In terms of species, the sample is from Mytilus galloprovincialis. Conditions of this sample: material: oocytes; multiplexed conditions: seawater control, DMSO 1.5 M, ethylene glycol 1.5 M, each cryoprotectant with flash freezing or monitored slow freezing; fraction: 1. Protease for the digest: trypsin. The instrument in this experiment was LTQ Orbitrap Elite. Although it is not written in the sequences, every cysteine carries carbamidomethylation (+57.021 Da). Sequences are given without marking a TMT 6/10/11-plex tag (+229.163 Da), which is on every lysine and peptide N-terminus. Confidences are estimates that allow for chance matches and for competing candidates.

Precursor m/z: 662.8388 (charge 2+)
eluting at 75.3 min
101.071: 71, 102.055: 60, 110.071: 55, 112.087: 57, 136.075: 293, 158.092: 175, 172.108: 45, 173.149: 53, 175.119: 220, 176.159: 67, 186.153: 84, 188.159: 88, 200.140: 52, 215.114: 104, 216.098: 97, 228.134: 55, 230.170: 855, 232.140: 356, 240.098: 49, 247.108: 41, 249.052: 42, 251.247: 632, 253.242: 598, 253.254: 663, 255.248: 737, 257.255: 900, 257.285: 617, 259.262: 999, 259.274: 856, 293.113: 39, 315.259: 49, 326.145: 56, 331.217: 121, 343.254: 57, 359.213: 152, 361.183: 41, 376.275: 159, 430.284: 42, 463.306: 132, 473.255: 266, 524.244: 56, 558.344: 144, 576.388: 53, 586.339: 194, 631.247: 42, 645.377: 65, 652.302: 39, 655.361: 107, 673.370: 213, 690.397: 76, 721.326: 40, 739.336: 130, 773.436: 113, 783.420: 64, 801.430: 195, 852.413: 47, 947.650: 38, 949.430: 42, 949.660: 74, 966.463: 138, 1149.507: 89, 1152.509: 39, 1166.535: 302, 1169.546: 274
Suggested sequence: ENLSQYEGR [0.99]
PTMs: only the fixed ones; Elemental formula: C53[13C]4H90N15[15N]O20; Calculated mass: 1323.6622 Da; Mass error: +0.7 ppm; Matched intensity: 35%; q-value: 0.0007; Organism: Mytilus galloprovincialis; Measured neutral mass: 1323.663 Da; Residues whose order the peaks leave open: none
Ion assignments:
* 175.119 = y1
* 232.140 = y2
* 361.183 = y3
* 524.244 = y4
* 652.302 = y5
* 739.336 = y6
* 852.413 = y7
* 966.463 = y8
* 359.213 = b1
* 473.255 = b2
* 586.339 = b3
* 673.370 = b4
* 801.430 = b5
* 158.092 = y1-NH3
* 215.114 = y2-NH3
* 721.326 = y6-H2O
* 949.430 = y8-NH3
* 655.361 = b4-H2O
* 783.420 = b5-H2O
* 331.217 = a1
* 558.344 = a3
* 645.377 = a4
* 773.436 = a5
* 101.071 = Q immonium
* 102.055 = E immonium
* 112.087 = R-NH3 immonium
* 136.075 = Y immonium
* 230.170 = whole tag